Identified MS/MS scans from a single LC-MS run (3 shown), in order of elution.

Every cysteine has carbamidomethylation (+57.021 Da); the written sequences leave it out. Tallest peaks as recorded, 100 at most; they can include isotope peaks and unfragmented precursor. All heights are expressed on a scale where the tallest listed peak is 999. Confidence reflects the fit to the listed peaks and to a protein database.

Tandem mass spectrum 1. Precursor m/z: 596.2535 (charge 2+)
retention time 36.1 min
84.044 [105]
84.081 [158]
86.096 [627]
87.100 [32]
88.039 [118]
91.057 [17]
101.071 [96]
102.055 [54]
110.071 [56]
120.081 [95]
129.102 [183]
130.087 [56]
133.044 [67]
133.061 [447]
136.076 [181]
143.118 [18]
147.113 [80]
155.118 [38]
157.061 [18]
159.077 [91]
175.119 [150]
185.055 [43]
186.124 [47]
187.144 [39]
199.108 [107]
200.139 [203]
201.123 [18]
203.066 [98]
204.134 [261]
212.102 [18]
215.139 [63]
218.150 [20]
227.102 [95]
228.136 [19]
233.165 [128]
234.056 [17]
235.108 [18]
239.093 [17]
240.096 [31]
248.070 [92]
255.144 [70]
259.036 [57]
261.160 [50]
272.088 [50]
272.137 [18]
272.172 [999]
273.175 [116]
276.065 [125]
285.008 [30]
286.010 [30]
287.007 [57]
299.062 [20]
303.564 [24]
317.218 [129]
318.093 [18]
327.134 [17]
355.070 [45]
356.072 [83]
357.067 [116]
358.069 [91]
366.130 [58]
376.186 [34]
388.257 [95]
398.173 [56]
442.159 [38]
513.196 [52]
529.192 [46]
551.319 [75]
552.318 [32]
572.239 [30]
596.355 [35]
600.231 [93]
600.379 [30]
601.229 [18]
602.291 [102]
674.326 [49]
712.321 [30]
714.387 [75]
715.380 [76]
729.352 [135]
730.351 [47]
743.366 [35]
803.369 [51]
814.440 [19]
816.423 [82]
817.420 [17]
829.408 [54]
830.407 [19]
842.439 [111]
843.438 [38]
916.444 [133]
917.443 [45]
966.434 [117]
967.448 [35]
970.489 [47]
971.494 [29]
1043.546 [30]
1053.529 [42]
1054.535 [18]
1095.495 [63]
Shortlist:
  DCSDYYAIGK: 99%
Modifications: only the fixed ones
Bond coverage: 8 of 9
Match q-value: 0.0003
Precursor neutral mass: 1190.492 Da
What each peak is: 84.08 = K-17 immonium; 86.10 = L/I immonium; 87.10 = L/I immonium 13C; 88.04 = a(1); 129.10 = y(1)-18; 130.09 = y(1)-17; 133.04 = C(cam) immonium; 136.08 = Y immonium; 147.11 = y(1); 186.12 = y(2)-18; 204.13 = y(2); 248.07 = a(2); 276.07 = b(2); 317.22 = y(3); 366.13 = internal SDY; 388.26 = y(4); 398.17 = internal YYA; 442.16 = internal DYY; 513.20 = internal DYYA; 529.19 = internal SDYY; 551.32 = y(5); 552.32 = y(5) 13C; 714.39 = y(6); 829.41 = y(7); 830.41 = y(7) 13C; 916.44 = y(8); 917.44 = y(8) 13C
Likely also present: NIDRTELQTITNDPR, charge 3, m/z 595.97; its peaks: 175.12 = y(1); 228.14 = b(2); 272.17 = y(2); 602.29 = y(5); 729.35 = b(6); 816.42 = y(7); 842.44 = b(7); 970.49 = b(8)

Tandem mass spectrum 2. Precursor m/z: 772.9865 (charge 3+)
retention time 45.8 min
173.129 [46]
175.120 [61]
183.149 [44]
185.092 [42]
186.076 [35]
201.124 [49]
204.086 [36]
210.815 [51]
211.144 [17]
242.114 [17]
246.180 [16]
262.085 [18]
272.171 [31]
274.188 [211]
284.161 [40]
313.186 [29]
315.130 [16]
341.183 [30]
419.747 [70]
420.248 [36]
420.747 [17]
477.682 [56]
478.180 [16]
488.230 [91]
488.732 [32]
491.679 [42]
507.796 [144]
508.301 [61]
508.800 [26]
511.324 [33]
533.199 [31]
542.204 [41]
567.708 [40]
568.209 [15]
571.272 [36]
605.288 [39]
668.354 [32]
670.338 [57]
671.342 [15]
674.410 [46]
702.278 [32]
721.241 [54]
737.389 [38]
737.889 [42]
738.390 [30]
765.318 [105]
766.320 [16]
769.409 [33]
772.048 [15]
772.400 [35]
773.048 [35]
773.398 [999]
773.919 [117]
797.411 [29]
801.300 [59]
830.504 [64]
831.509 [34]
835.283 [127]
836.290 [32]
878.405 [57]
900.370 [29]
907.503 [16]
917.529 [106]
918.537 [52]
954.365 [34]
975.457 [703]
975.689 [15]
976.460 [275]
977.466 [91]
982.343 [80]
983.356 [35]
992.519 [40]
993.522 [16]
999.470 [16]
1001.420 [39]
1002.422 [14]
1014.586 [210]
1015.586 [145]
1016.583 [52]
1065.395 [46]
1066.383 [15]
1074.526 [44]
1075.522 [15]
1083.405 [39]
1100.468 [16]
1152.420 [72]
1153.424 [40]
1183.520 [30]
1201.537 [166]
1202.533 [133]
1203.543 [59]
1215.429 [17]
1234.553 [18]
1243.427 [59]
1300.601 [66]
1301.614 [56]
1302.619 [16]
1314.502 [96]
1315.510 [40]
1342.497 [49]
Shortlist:
  CRCEDGGFTCVPLCSEDVR: 99%
Modifications: only the fixed ones
Bond coverage: 11 of 18
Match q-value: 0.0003
Precursor neutral mass: 2315.938 Da
What each peak is: 175.12 = y(1); 183.15 = internal PL-28; 211.14 = internal PL; 262.09 = internal TC; 274.19 = y(2); 488.23 = y(8)^2+; 488.73 = y(8)^2+ 13C; 491.68 = b(8)^2+; 533.20 = b(9)-18^2+; 542.20 = b(9)^2+; 605.29 = y(5); 702.28 = internal PLCSED; 721.24 = b(5); 765.32 = y(6); 766.32 = y(6) 13C; 835.28 = b(7); 836.29 = b(7) 13C; 878.41 = y(7); 975.46 = y(8); 976.46 = y(8) 13C; 977.47 = y(8) 13C2; 982.34 = b(8); 1065.40 = b(9)-18; 1066.38 = b(9)-17; 1074.53 = y(9); 1075.52 = y(9) 13C; 1083.41 = b(9); 1215.43 = a(10); 1234.55 = y(10); 1243.43 = b(10); 1314.50 = a(11); 1315.51 = a(11) 13C; 1342.50 = b(11)
Likely also present: VTTVASHTSDSDVPSGVTEVVVK, charge 3, m/z 772.06; its peaks: 201.12 = b(2); 246.18 = y(2); 674.41 = y(6); 797.41 = b(8); 830.50 = y(8); 917.53 = y(9); 999.47 = b(10); 1014.59 = y(10); 1201.54 = b(12); 1300.60 = b(13)

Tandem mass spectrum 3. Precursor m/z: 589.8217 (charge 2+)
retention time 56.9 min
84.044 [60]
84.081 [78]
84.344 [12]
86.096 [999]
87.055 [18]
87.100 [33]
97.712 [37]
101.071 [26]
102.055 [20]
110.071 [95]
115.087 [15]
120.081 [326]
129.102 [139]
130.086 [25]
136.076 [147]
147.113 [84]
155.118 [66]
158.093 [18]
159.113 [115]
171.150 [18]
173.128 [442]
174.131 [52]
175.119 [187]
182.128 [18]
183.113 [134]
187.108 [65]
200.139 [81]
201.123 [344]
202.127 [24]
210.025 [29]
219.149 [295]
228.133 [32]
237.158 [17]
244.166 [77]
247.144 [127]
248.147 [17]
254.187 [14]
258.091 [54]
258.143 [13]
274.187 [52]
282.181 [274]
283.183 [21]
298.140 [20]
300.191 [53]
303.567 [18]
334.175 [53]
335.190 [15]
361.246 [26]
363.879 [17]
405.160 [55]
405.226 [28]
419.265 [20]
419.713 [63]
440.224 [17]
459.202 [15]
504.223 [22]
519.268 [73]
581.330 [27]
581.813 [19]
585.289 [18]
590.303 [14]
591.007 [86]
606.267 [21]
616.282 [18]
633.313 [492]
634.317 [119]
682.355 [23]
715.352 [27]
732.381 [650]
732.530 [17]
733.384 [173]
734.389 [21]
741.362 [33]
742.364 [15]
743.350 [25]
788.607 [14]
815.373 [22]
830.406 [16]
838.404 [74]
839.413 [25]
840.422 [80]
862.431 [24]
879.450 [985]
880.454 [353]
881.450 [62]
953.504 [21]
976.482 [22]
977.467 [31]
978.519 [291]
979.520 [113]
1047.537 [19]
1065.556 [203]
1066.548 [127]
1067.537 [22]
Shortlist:
  LSVFVNNMVR: 99%
Modifications: none
Bond coverage: 9 of 9
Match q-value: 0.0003
Precursor neutral mass: 1177.629 Da
What each peak is: 86.10 = L/I immonium; 87.06 = N immonium; 87.10 = L/I immonium 13C; 120.08 = F immonium; 158.09 = y(1)-17; 159.11 = internal SV-28; 173.13 = a(2); 174.13 = a(2) 13C; 175.12 = y(1); 183.11 = b(2)-18; 187.11 = internal SV; 201.12 = b(2); 202.13 = b(2) 13C; 219.15 = internal VF-28; 247.14 = internal VF; 248.15 = internal VF 13C; 274.19 = y(2); 282.18 = b(3)-18; 283.18 = b(3)-18 13C; 300.19 = b(3); 334.18 = internal SVF; 405.23 = y(3); 440.22 = y(7)^2+; 459.20 = internal VNNM; 519.27 = y(4); 616.28 = y(5)-17; 633.31 = y(5); 634.32 = y(5) 13C; 715.35 = y(6)-17; 732.38 = y(6); 733.38 = y(6) 13C; 734.39 = y(6) 13C2; 862.43 = y(7)-17; 879.45 = y(7); 880.45 = y(7) 13C; 881.45 = y(7) 13C2; 978.52 = y(8); 979.52 = y(8) 13C; 1047.54 = y(9)-18; 1065.56 = y(9)

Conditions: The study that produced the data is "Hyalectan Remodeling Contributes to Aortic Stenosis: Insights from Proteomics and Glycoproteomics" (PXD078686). The sample under study is from Homo sapiens. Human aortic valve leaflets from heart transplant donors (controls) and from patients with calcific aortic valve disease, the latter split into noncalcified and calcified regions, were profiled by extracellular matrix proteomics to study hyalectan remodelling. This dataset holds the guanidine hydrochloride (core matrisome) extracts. Sample conditions: material: aortic valve leaflet; extract: 4 M guanidine hydrochloride extract (core matrisome), deglycosylated. Proteolytic enzyme: trypsin. Fragmentation was carried out by HCD, with Q Exactive HF as the instrument.